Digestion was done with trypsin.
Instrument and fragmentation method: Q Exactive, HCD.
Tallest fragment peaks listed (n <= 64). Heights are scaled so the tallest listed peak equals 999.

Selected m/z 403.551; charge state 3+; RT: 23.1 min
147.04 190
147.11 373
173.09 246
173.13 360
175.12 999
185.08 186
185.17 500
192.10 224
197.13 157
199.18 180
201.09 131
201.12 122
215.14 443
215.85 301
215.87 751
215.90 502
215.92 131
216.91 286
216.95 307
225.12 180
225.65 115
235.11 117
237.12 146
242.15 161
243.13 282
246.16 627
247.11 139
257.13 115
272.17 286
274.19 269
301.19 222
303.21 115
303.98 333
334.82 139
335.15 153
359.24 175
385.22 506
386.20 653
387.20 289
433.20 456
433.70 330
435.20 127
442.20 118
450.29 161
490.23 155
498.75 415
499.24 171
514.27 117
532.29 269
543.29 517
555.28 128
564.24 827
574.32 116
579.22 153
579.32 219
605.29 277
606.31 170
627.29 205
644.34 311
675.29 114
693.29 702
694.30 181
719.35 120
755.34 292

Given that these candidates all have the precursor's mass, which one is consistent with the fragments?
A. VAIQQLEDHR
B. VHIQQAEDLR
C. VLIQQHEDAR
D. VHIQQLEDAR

Select C (VLIQQHEDAR). Series b and y, matched ions: 2 for A, 2 for B, 8 for C and 4 for D.

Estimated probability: 99%
Peak annotations:
175.12 → y1
246.16 → y2
490.23 → y4
627.29 → y5
755.34 → y6
442.20 → y7 2+
498.75 → y8 2+
555.28 → y9 2+
433.20 → y7-H2O 2+
433.70 → y7-NH3 2+
185.17 → a2